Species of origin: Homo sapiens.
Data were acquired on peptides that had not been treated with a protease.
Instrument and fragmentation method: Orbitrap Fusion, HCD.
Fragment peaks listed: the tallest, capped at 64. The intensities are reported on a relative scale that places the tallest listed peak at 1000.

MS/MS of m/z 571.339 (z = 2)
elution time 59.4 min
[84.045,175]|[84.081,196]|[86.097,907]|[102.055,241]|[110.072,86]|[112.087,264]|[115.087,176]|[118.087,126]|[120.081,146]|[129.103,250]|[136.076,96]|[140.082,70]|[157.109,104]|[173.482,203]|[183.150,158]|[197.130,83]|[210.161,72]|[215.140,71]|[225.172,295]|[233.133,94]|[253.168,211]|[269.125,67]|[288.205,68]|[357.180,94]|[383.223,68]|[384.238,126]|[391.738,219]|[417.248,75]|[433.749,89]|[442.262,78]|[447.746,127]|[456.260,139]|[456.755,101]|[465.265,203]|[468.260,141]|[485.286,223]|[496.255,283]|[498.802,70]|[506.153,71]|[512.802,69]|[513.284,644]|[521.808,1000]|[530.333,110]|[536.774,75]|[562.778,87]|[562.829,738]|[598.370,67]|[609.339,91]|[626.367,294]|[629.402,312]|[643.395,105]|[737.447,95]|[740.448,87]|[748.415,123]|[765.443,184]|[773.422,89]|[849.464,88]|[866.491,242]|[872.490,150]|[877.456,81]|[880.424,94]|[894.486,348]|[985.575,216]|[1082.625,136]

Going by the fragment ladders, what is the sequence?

For precursor m/z 571.339 and charge 2+: neutral mass 1140.663 Da.

y-ion ladder, read starting at the C-terminus, from H2O plus a proton (19.018):
y1 118.087: +99.069 = V
y? 629.402: +511.315 = a stretch that the mass alone does not identify
y? 872.490: +243.088 = tentatively D + Q, or E + N, or G + W, order unknown
y? 985.575: +113.085 = L/I
From the last y ion up to MH+: 156.10 = R

b series (read from the N-terminus; start 1.007, a proton):
b? 384.238: +383.231 = a stretch that the mass alone does not identify
b? 513.284: +129.046 = E
b? 626.367: +113.083 = L/I

Joining the ladders at b 384.238 and y 872.490: 114.05 = N
Joining the ladders at b 626.367 and y 118.087: 398.22 = a stretch that the mass alone does not identify

Putting the steps together: RLNEL(398.22 Da)V. This is not a full sequence. Read L as L or I.

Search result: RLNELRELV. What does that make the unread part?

398.22 = REL (calculated 398.228)
Calculated mass 1140.662 Da; observed 1140.663 Da.

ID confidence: firm, 99%
Matched peaks:
m/z 118.087: y1
m/z 629.402: y5
m/z 872.490: y7
m/z 985.575: y8
m/z 384.238: b3
m/z 513.284: b4
m/z 626.367: b5
m/z 391.738: b6++
m/z 456.260: b7++
m/z 512.802: b8++
m/z 253.168: b2-NH3
m/z 496.255: b4-NH3
m/z 609.339: b5-NH3
m/z 765.443: b6-NH3
m/z 383.223: b6-NH3++
m/z 894.486: b7-NH3
m/z 447.746: b7-NH3++
m/z 485.286: a4
m/z 598.370: a5
m/z 562.829: prec-NH3++
m/z 357.180: LNE internal
m/z 84.045: immonium E-H2O
m/z 86.097: immonium L/I
m/z 102.055: immonium E
m/z 112.087: immonium R-NH3